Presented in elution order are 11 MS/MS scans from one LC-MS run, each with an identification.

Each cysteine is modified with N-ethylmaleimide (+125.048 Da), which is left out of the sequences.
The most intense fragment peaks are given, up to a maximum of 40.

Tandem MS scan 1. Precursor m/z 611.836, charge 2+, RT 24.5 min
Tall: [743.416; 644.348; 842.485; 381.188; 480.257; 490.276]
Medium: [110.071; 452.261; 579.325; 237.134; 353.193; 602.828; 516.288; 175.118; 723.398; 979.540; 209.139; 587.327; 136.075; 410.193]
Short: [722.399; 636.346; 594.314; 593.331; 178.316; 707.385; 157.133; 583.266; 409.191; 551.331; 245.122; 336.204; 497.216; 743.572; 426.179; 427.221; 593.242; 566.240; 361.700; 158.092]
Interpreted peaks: {"y1+ +R": 175.118, "y6+": 516.288, "y7+ +A": 587.327, "y8+ +G": 644.348, "y9+ +V": 743.416, "y10+ +V": 842.485, "y11+ +H": 979.540, "y11++": 490.276, "b4+": 381.188, "b5+ +V": 480.257, "b6+ +V": 579.325, "b7+ +G": 636.346, "b8+ +A": 707.385, "y1-NH3+": 158.092, "a4+": 353.193, "a5+": 452.261, "a6+": 551.331, "prec-H2O++": 602.828, "int(VH-CO)": 209.139, "int(VH)": 237.134, "int(VHV)": 336.204, "imm H": 110.071}
Peptide call: SGVHVVGAGAAAAR (99%)
Modifications: none
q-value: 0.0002
Observed mass: 1221.657 Da

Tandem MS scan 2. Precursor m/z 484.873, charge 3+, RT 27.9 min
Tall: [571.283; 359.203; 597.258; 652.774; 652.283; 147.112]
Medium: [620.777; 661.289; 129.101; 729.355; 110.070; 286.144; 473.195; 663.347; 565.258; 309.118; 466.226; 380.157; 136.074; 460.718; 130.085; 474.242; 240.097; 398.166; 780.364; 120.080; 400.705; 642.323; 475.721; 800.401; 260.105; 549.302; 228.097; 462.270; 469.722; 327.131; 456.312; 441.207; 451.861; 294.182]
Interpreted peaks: {"y1+ +K": 147.112, "y2+ +F": 294.182, "y4+ +PA": 462.270, "y5+ +S": 549.302, "y6+ +N": 663.347, "y7+ +H": 800.401, "y7++": 400.705, "y8++ +M": 466.226, "y10++ +M[+15.9949]D": 597.258, "y11++ +Q": 661.289, "b2+ +MQ": 260.105, "y1-H2O+": 129.101, "y1-NH3+": 130.085, "y10-CH4SO++": 565.258, "y11-H2O++": 652.283, "y11-NH3++": 652.774, "imm H": 110.070, "imm F": 120.080}
Peptide call: MQM[+15.9949]DMHNSPAFK (85%) or MQMDM[+15.9949]HNSPAFK (10%)
The fragments leave the site open.
Modifications: oxidation on M3
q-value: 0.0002
Observed mass: 1451.597 Da

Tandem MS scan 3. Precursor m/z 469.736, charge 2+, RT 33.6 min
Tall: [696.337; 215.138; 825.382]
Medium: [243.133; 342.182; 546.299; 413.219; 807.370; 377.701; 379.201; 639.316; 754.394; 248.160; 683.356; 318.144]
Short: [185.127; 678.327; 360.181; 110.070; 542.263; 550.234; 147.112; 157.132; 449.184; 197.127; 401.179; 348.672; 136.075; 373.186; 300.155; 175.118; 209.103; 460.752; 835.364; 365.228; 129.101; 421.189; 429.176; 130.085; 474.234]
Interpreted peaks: {"y1+ +K": 147.112, "y2+ +T": 248.160, "y3+ +M": 379.201, "y4+ +Y": 542.263, "y5+ +P": 639.316, "y6+ +G": 696.337, "y6++": 348.672, "y7+ +E": 825.382, "b2+ +LE": 243.133, "b3+ +G": 300.155, "y1-H2O+": 129.101, "y1-NH3+": 130.085, "y6-H2O+": 678.327, "y7-H2O+": 807.370, "a2+": 215.138, "int(GPY)": 318.144, "int(GPYM)": 449.184, "imm Y": 136.075}
Peptide call: LEGPYMTK (99%)
Modifications: none
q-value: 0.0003
Observed mass: 937.457 Da

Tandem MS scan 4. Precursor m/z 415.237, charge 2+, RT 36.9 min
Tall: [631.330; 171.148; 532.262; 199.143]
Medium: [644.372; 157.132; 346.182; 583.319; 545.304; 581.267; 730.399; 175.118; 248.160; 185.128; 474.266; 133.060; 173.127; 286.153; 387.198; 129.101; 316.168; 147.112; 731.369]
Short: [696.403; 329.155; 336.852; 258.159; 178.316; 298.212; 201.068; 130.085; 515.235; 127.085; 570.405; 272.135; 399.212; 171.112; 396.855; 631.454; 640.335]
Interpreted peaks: {"y1+ +R": 175.118, "y3+ +GN": 346.182, "y4+ +W": 532.262, "y5+ +V": 631.330, "y5++": 316.168, "y6+ +V": 730.399, "b2+ +VV": 199.143, "b3+ +V": 298.212, "y2-NH3+": 272.135, "y3-NH3+": 329.155, "y4-NH3+": 515.235, "a2+": 171.148, "int(VW-CO)": 258.159, "int(VW)": 286.153}
Peptide call: VVVWGNR (99%)
Modifications: none
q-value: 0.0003
Observed mass: 828.459 Da

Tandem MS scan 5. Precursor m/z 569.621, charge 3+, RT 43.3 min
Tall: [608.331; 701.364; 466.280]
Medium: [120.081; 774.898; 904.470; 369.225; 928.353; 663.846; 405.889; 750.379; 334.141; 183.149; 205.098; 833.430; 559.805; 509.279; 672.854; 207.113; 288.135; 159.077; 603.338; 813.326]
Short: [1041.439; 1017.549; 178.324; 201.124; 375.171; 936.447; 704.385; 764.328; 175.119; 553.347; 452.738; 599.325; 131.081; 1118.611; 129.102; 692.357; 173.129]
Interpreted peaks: {"y1+ +R": 175.119, "y3+ +PP": 369.225, "y4+ +P": 466.280, "y5+ +H": 603.338, "y6+ +T": 704.385, "y7+ +E": 833.430, "y8+ +A": 904.470, "y8++": 452.738, "y9+ +L": 1017.549, "y9++": 509.279, "y10+ +T": 1118.611, "y10++": 559.805, "y11++ +P": 608.331, "y12++ +E": 672.854, "y13++ +G": 701.364, "y14++ +F": 774.898, "b2+ +AS": 159.077, "y11-H2O++": 599.325, "y12-H2O++": 663.846, "y13-H2O++": 692.357, "b3-H2O+": 288.135, "a2+": 131.081, "int(FG)": 205.098, "int(FGE)": 334.141, "imm F": 120.081}
Peptide call: ASFGEPTLAETHPPPR (99%)
Modifications: none
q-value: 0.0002
Observed mass: 1705.841 Da

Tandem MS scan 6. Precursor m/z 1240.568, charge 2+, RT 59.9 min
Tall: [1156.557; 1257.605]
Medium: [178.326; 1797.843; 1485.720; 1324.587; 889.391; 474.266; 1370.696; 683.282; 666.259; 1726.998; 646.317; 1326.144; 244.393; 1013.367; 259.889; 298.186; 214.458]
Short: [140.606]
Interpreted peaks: {"y4+": 474.266, "y6+ +GD": 646.317, "y8+ +NE": 889.391, "y11+ +PGL": 1156.557, "y12+ +T": 1257.605, "y13+ +I": 1370.696, "y14+ +D": 1485.720, "y17+ +PSQ": 1797.843, "b6+": 683.282, "b12+": 1324.587, "b6-NH3+": 666.259}
Peptide call: GSFYNNPSQDITPGLNEGDEAVR (90%)
Modifications: none
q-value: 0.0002
Observed mass: 2479.121 Da

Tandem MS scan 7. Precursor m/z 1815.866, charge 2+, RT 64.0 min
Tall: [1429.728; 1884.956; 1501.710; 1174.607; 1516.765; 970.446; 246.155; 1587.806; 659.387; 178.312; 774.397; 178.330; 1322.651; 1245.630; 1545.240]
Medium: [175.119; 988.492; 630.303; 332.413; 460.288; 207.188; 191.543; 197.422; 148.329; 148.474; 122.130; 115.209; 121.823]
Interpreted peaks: {"y1+ +R": 175.119, "y2+ +A": 246.155, "y4+ +TI": 460.288, "y6+ +AQ": 659.387, "y7+ +D": 774.397, "y11+": 1174.607, "y12+ +A": 1245.630, "y14+ +PS": 1429.728, "y15+ +S": 1516.765, "y16+ +A": 1587.806, "y19+ +PSL": 1884.956, "b7+": 630.303, "b11-H2O+": 970.446}
Peptide call: TAAIADSPSSSPGDSEATTPSLASPSAGETLDAQTIAR (90%)
Modifications: none
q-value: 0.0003
Observed mass: 3629.717 Da

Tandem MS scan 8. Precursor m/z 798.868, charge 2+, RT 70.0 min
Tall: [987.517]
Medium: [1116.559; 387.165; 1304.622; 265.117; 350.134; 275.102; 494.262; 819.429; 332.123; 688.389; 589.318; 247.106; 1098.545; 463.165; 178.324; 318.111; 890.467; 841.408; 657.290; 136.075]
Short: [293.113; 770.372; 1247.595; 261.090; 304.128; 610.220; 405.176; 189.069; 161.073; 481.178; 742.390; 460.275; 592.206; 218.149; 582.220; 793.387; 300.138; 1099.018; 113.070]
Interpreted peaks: {"y2+ +AK": 218.149, "y4+ +EL": 460.275, "y5+ +E": 589.318, "y6+ +V": 688.389, "y7+ +M": 819.429, "y8+ +A": 890.467, "y9+ +P": 987.517, "y9++": 494.262, "y10+ +E": 1116.559, "y11+ +M": 1247.595, "y12+ +G": 1304.622, "b2+ +EY": 293.113, "b3+ +G": 350.134, "b4+ +M": 481.178, "b5+ +E": 610.220, "y10-H2O+": 1098.545, "b2-H2O+": 275.102, "b3-H2O+": 332.123, "b4-H2O+": 463.165, "b5-H2O+": 592.206, "a2+": 265.117, "a5+": 582.220, "int(GM-CO)": 161.073, "int(GM)": 189.069, "int(ME)": 261.090, "int(PAM)": 300.138, "int(GME)": 318.111, "int(PAMVEE)": 657.290, "imm Y": 136.075}
Peptide call: EYGMEPAMVEELAK (99%)
Modifications: none
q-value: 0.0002
Observed mass: 1595.721 Da

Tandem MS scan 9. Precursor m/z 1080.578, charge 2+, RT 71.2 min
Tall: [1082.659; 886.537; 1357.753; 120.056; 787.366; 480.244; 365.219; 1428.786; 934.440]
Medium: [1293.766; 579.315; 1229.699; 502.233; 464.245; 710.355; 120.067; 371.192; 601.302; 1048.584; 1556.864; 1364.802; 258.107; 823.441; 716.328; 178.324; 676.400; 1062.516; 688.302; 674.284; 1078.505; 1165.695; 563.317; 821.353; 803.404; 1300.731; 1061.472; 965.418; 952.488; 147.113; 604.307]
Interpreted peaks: {"y4+": 464.245, "y5+ +V": 563.317, "y6+ +L": 676.400, "y8+ +PI": 886.537, "y10+ +PV": 1082.659, "y11+ +M[+15.9949]": 1229.699, "y12+ +A": 1300.731, "y13+ +G": 1357.753, "y14+ +A": 1428.786, "y15+ +Q": 1556.864, "b5+": 604.307, "b7+ +QA": 803.404, "b10+ +GAM[+15.9949]": 1078.505, "y11-CH4SO+": 1165.695, "b10-NH3+": 1061.472, "prec-CH4SO++": 1048.584}
Peptide call: LTQNFQAGAM[+15.9949]PVPILVTTSR (99%)
Modifications: oxidation on M10
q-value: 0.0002
Observed mass: 2159.141 Da

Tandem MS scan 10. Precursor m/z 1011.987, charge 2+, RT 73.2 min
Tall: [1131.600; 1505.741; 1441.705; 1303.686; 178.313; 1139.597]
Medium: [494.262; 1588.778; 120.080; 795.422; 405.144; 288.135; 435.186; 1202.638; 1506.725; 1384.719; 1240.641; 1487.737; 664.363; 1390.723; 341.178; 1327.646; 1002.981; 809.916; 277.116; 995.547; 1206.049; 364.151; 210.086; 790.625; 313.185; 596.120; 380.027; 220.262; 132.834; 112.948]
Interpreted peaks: {"y4+": 494.262, "y7+ +TTV": 795.422, "y9+ +SI": 995.547, "y11+ +GS": 1139.597, "y12+ +T": 1240.641, "y14+ +GS": 1384.719, "y15+ +G": 1441.705, "y16+ +F": 1588.778, "b4+": 435.186, "b3-H2O+": 288.135, "prec-H2O++": 1002.981, "int(SFE)": 364.151, "imm F": 120.080}
Peptide call: ASFEFGGSTGSSITTVAFEK (90%)
Modifications: none
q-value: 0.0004
Observed mass: 2021.959 Da

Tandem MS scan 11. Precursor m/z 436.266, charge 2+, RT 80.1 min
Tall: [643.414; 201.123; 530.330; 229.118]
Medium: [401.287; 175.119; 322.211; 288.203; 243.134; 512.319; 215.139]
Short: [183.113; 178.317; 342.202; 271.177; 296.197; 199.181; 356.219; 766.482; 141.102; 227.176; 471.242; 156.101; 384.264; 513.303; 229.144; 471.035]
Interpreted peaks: {"y1+ +R": 175.119, "y2+ +L": 288.203, "y3+ +L": 401.287, "y4+ +E": 530.330, "y5+ +I": 643.414, "y5++": 322.211, "b2+ +DL": 229.118, "b3+ +I": 342.202, "b4+ +E": 471.242, "y2-NH3+": 271.177, "y3-NH3+": 384.264, "y4-H2O+": 512.319, "y4-NH3+": 513.303, "a2+": 201.123, "int(LI-CO)": 199.181, "int(IE-CO)": 215.139, "int(LI)": 227.176, "int(IE)": 243.134, "int(LIE)": 356.219}
Peptide call: DLIELLR (98%)
Modifications: none
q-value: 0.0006
Observed mass: 870.517 Da

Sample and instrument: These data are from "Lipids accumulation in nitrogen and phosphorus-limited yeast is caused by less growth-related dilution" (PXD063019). Species in the dataset: Yarrowia lipolytica and Rhodotorula toruloides. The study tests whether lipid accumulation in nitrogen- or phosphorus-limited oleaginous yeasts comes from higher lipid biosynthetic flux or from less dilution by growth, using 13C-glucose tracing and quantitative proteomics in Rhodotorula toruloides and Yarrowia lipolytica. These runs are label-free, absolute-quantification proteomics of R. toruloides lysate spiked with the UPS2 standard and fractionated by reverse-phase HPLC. The sample: strain: IFO0880; material: cells; method: label-free data-dependent acquisition, Orbitrap Fusion Lumos. For digestion, trypsin was used. Fragmentation by HCD.